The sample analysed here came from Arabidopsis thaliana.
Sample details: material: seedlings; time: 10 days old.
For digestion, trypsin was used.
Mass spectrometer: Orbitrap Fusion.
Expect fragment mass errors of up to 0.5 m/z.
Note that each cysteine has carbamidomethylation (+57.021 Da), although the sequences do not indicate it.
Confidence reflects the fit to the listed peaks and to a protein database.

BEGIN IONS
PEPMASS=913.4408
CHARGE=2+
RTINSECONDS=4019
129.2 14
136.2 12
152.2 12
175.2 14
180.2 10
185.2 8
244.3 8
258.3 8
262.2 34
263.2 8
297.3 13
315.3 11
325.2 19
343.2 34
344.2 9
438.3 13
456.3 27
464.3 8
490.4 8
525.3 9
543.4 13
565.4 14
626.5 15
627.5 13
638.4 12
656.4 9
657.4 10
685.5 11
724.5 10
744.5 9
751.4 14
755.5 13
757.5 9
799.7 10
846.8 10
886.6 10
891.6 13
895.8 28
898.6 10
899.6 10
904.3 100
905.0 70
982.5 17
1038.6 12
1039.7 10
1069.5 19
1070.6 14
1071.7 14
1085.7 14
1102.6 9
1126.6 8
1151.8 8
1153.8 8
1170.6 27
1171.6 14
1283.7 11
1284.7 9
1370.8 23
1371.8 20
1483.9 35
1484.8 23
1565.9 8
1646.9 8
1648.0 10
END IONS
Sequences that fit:
1) [+42.0106]-HYLSLTSGGLGAYSDSR | 0.85
Precursor error: +1.5 ppm
Share of listed intensity explained: 61%
Backbone bonds with an ion: 11 of 16
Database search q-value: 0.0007
Fragment matches: 136.2: imm(Y), 152.2: a1, 175.2: y1, 180.2: b1, 244.3: y2-H2O, 262.2: y2, 315.3: a2, 325.2: b2-H2O, 343.2: b2, 438.3: b3-H2O, 456.3: b3, 464.3: y4, 525.3: b4-H2O, 543.4: b4, 638.4: b5-H2O, 656.4: b5, 755.5: y7, 757.5: b6, 904.3: p-H2O++, 982.5: y10, 1069.5: y11, 1070.6: y11 13C, 1071.7: b10, 1153.8: y12-NH3, 1170.6: y12, 1171.6: y12 13C, 1283.7: y13, 1284.7: y13 13C, 1370.8: y14, 1371.8: y14 13C, 1483.9: y15, 1484.8: y15 13C, 1646.9: y16, 1648.0: y16 13C